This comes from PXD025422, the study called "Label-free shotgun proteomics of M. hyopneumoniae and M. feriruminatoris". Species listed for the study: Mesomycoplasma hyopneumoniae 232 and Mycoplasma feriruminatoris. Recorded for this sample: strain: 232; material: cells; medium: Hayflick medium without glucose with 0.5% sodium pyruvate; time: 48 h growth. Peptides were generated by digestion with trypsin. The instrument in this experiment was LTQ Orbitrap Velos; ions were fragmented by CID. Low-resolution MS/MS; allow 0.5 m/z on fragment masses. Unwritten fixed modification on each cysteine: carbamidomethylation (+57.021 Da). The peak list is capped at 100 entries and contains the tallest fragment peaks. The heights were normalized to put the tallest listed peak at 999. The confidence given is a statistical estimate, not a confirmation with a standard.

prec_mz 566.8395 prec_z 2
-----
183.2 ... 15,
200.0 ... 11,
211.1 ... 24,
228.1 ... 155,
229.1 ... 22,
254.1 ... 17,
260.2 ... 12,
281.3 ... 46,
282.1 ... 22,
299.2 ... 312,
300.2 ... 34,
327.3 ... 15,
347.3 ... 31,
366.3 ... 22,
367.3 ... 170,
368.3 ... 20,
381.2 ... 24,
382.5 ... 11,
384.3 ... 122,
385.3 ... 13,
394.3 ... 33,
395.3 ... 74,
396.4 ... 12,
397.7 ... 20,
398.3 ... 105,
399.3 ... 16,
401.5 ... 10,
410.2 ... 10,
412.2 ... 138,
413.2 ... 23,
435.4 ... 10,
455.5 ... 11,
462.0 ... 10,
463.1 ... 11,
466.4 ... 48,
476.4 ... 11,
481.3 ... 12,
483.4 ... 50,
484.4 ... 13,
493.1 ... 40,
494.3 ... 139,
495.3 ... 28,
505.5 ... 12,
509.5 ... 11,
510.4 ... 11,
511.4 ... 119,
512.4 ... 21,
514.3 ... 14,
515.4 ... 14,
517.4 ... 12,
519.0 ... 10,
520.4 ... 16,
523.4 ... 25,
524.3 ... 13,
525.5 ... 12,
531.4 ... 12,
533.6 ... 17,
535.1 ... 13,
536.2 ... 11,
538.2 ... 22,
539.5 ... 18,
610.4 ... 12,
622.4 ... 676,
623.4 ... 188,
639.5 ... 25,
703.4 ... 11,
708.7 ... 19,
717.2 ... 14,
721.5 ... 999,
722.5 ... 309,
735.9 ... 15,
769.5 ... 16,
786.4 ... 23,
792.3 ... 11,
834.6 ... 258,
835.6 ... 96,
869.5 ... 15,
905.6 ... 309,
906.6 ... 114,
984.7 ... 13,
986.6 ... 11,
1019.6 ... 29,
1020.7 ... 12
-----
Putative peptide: LNAIVGAFSLK
Probability correct: 99%
Calculated monoisotopic mass: 1131.6652 Da | Share of listed intensity explained: 80% | Cleavages seen: 7 of 10 | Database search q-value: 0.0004
Fragment annotation:
347.3	y3
494.3	y4
622.4	y6
721.5	y7
834.6	y8
905.6	y9
1019.6	y10
228.1	b2
299.2	b3
412.2	b4
511.4	b5
639.5	b7
786.4	b8
211.1	b2-NH3
281.3	b3-H2O
394.3	b4-H2O
395.3	b4-NH3
384.3	a4
483.4	a5
396.4	b4-NH3 M+1
413.2	b4 M+1
495.3	y4 M+1
512.4	b5 M+1
623.4	y6 M+1
722.5	y7 M+1
835.6	y8 M+1
906.6	y9 M+1
1020.7	y10 M+1